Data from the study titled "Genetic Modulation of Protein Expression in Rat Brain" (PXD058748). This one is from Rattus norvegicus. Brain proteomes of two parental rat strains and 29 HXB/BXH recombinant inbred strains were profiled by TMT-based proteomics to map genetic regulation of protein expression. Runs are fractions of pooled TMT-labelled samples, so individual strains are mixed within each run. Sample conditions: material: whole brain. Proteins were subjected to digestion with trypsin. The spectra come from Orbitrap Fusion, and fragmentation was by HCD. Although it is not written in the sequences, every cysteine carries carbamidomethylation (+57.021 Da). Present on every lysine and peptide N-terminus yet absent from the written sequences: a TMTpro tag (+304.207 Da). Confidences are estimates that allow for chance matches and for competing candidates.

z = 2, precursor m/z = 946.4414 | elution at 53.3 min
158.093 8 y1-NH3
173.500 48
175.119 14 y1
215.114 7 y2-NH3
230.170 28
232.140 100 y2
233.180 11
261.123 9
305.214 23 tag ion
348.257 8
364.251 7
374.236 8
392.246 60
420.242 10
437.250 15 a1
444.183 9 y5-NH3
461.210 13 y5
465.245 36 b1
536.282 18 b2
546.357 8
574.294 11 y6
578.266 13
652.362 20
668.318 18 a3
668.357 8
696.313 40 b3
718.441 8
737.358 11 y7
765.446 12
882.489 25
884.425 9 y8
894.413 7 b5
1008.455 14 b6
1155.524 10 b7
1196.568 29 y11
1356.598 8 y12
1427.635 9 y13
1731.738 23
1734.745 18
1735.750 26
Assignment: CACPTNFYLGGDGR
Posterior probability: 99%
Mods: only the fixed ones; Monoisotopic mass: 1890.8677 Da; Cleavages seen: 10 of 13; Source protein: Prolow-density lipoprotein receptor-related protein 1 (Lrp1, G3V928); Species: Rattus norvegicus; Residues whose order the peaks leave open: P4-T5, G10-D12